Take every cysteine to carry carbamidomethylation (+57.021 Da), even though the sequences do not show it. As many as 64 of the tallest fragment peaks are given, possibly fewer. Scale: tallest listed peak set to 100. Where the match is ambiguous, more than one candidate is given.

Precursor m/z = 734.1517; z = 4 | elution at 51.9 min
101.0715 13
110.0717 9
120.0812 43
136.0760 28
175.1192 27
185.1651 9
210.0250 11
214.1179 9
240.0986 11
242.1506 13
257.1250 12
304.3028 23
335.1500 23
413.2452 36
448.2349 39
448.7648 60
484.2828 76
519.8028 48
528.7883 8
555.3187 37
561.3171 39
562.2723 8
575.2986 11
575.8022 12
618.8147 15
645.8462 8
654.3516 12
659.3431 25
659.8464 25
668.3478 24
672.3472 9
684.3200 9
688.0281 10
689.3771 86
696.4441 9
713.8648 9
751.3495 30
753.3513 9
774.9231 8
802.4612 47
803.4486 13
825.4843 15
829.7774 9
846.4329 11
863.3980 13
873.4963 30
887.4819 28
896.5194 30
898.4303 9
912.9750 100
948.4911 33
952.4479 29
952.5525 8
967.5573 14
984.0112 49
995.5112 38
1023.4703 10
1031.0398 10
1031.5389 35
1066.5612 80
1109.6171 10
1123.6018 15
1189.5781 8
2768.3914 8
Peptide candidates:
1. RLLALEEAAAAPARDGPASEAALQLLCR	99%
PTMs: only the fixed ones | Calculated monoisotopic mass: 2932.5553 Da | Cleavages seen: 16 of 27 | Measured neutral mass: 2932.578 Da | Order not fixed by the main ion series: R1-E6, P12-D15, P17-A18, S19-A21
Ion assignments: 101.0715 Q immonium, 175.1192 y1, 214.1179 internal-AAA, 242.1506 internal-LQ, 335.1500 y2, 413.2452 b7++, 448.2349 y3, 448.7648 b8++, 484.2828 b9++, 519.8028 b10++, 555.3187 b11++, 561.3171 y4, 672.3472 y5-NH3, 689.3771 y5, 696.4441 b6, 774.9231 b15++, 802.4612 y6, 803.4486 b16++, 825.4843 b7, 873.4963 y7, 887.4819 b18++, 896.5194 b8, 912.9750 y17++, 948.4911 y18++, 967.5573 b9, 984.0112 y19++, 1031.0398 b21++, 1066.5612 b22++

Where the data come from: Origin (species): Homo sapiens. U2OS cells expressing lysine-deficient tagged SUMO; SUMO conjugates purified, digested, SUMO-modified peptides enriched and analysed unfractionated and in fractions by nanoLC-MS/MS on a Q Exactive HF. Experimental condition: strain: U2OS; material: cells; method: Q Exactive HF; fraction: F5. The digestion used trypsin. How were the ions fragmented? By HCD.